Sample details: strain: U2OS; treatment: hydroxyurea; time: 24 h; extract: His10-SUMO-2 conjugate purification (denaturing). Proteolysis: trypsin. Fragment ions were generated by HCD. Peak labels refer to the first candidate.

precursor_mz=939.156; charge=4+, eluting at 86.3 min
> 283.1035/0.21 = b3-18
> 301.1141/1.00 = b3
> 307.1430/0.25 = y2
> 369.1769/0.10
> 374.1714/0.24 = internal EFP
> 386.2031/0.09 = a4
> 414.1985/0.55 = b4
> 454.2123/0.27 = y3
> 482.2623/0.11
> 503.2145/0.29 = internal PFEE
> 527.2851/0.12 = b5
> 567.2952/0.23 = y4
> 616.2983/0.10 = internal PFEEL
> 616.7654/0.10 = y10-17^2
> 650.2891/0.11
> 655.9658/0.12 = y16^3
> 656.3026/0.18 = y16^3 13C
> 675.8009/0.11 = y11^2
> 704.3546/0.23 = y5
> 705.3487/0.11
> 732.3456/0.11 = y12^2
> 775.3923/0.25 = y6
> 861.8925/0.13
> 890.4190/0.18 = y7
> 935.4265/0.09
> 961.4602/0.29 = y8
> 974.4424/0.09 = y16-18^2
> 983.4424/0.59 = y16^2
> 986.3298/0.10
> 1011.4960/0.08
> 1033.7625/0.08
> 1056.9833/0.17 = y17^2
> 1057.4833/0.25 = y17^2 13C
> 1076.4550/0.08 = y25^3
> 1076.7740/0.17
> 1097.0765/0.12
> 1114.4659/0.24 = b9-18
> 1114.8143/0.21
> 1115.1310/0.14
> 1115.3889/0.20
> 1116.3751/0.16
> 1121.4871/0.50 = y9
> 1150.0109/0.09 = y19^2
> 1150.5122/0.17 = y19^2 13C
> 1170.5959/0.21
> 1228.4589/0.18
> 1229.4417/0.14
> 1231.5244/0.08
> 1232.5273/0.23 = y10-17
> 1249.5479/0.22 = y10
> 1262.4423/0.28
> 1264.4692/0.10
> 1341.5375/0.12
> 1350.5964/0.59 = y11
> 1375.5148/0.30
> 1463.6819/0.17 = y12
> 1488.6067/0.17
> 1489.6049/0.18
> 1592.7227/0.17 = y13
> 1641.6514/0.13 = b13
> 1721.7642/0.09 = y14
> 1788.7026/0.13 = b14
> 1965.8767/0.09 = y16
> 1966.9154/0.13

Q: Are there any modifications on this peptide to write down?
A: The answer is yes: carbamidomethylation on C7, carbamidomethylation on C9, carbamidomethylation on C10, carbamidomethylation on C22 and carbamidomethylation on C29.

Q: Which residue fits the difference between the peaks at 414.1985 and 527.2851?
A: That is a gap of 113.0866, so it matches leucine or isoleucine (L/I) (residue mass 113.0841).

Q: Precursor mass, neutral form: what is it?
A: Using (m/z − 1.00728) × 4, the mass is 3752.595 Da.

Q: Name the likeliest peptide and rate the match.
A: DGQLIEC[Carbamidomethyl]RC[Carbamidomethyl]C[Carbamidomethyl]YGEFPFEELTQC[Carbamidomethyl]ADAHLFC[Carbamidomethyl]K - 99%